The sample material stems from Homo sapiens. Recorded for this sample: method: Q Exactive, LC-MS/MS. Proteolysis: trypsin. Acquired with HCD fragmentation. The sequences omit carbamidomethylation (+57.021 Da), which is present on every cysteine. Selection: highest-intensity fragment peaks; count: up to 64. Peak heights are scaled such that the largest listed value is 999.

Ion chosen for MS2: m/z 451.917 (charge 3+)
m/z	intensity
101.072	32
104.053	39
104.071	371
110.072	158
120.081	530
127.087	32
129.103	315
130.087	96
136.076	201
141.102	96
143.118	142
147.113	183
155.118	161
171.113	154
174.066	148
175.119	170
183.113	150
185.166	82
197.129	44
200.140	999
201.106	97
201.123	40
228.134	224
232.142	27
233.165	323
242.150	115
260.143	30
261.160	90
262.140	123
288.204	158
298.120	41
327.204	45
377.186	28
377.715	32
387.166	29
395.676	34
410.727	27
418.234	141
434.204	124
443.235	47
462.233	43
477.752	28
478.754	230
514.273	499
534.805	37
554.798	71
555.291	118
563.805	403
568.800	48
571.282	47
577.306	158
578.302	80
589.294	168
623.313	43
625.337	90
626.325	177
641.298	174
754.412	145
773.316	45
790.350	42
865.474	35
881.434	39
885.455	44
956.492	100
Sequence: NIVAAMKAHGVDK
Estimated confidence: 99%
Modified residues: none
Chemical formula: C58H100N18O17S
Theoretical neutral mass: 1352.7235 Da
Bond coverage: 10 of 12
Taxon: Homo sapiens
Ion assignments: 104.05 imm M, 110.07 imm H, 129.10 y1-H2O, 130.09 y1-NH3, 143.12 int. VA-CO, 147.11 y1, 171.11 int. VA, 200.14 a2, 201.11 y4-NH3²⁺, 228.13 b2, 242.15 int. VAA, 260.14 int. MK, 262.14 y2, 327.20 b3, 377.72 y7²⁺, 418.23 y4, 443.24 y8²⁺, 478.75 y9²⁺, 514.27 y10²⁺, 554.80 y11-H2O²⁺, 555.29 y5, 563.81 y11²⁺, 626.33 y6, 754.41 y7, 885.46 y8, 956.49 y9